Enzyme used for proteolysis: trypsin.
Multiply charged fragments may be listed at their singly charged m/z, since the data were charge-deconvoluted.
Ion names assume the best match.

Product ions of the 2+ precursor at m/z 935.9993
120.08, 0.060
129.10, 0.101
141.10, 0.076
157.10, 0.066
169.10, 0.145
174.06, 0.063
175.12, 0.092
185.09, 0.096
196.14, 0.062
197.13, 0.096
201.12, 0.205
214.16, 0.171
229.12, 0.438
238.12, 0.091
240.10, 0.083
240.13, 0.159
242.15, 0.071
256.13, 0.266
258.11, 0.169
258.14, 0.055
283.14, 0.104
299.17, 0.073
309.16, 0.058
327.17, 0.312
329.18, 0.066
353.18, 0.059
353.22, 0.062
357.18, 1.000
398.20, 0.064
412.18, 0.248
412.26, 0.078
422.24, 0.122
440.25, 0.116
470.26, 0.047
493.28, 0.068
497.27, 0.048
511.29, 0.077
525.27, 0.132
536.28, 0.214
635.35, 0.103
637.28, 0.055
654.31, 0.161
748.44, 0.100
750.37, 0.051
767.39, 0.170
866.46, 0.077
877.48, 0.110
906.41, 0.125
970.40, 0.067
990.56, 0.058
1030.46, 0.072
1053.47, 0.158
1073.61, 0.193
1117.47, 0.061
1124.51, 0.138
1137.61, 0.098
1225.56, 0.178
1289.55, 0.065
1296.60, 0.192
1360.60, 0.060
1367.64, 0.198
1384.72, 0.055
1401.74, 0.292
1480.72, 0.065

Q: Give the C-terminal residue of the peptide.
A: Lysine, symbol K.

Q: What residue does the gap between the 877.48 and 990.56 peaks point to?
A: The observed gap, 113.08, agrees with the residue mass of leucine or isoleucine (L/I), 113.08.

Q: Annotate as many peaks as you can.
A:
* 422.24 = y3 +FQK
* 536.28 = y4 +N
* 635.35 = y5 +V
* 748.44 = y6 +L
* 877.48 = y7 +E
* 990.56 = y8 +I
* 1401.74 = y12
* 229.12 = b2 +VE
* 357.18 = b3 +Q
* 470.26 = b4 +I
* 129.10 = y1-H2O
* 258.14 = y2-NH3
* 1384.72 = y12-NH3
* 201.12 = a2
* 329.18 = a3
* 283.14 = int PAN
* 412.18 = int PANE
* 525.27 = int PANEI
* 654.31 = int PANEIE
* 120.08 = immonium F

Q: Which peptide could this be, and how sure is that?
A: VEQIPANEIELVNFQK - 99%

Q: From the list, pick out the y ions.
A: y3, y4, y5, y6, y7, y8 and y12.

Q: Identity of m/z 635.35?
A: Assignment for m/z 635.35: y5, i.e. the last 5 residues (VNFQK), charge 1+.